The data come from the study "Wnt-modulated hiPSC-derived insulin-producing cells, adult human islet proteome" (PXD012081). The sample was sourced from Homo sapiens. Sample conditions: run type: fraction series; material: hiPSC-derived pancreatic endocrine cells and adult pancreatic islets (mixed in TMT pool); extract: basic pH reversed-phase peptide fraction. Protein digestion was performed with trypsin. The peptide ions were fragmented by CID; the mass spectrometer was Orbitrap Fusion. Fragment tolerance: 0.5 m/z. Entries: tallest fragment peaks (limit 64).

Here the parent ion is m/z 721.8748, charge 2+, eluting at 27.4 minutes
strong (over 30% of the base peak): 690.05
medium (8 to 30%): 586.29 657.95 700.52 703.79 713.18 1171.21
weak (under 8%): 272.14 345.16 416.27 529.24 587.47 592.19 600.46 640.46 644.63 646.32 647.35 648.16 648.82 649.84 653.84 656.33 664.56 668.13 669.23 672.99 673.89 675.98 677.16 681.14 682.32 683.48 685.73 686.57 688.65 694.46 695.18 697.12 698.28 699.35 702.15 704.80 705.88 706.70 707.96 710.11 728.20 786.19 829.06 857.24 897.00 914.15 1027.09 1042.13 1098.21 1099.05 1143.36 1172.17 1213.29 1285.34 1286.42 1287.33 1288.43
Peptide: (tmt)-DALQAEGQEPR (99%)
Modified residues: a TMT 6/10/11-plex tag on the N-terminus | Formula: C57[13C]4H100N17[15N]O22 | Calculated mass: 1441.7364 Da | Backbone bonds with an ion: 5 of 10 | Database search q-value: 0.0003 | Protein: Phospholipid-transporting ATPase ABCA3 (ABCA3, Q99758) | Residues: 988-998 | Taxon: Homo sapiens | Measured neutral mass: 1441.735 Da | Residues whose order the peaks leave open: L3-Q4, A5-E6, G7-E9, P10-R11
Marked peaks: 700.52 a5, 1171.21 b9, 586.29 y5, 272.14 y2, 857.24 b6, 698.28 y6-NH3, 786.19 y7, 345.16 b1, 1172.17 b9 13C, 416.27 b2, 587.47 y5 13C